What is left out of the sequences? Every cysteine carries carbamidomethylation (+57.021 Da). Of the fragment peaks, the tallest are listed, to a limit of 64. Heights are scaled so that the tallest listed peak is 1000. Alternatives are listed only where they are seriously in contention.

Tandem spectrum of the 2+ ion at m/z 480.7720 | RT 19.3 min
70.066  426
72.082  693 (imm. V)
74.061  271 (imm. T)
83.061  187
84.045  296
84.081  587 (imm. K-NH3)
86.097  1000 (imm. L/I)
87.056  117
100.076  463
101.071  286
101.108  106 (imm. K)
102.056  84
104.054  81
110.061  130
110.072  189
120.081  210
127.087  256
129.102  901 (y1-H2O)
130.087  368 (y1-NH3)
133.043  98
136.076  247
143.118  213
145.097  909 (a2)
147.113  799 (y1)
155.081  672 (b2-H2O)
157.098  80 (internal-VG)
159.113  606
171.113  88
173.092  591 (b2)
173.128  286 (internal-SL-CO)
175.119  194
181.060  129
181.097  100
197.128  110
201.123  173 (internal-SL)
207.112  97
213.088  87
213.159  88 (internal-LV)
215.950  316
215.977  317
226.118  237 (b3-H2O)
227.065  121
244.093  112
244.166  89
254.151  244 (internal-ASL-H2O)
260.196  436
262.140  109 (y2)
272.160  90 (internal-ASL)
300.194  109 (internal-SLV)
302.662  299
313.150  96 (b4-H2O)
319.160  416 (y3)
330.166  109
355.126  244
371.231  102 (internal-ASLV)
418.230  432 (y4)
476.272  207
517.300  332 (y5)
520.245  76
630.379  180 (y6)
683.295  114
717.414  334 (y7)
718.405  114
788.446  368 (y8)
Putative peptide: ATASLVVGDK
Conf.: 99%
Other contenders: -
Elemental formula: C41H73N11O15
Bond coverage: 8 of 9
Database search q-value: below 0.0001
Organism: Echinococcus multilocularis
Measured neutral mass: 959.529 Da
Residues the ladder does not order: A1-T2

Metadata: This sample is of Echinococcus multilocularis origin. Conditions of this sample: material: metacestode vesicle tissue; method: nanoLC C18, Q Exactive, data-dependent label-free. Protease for the digest: trypsin. Ions fragmented via HCD.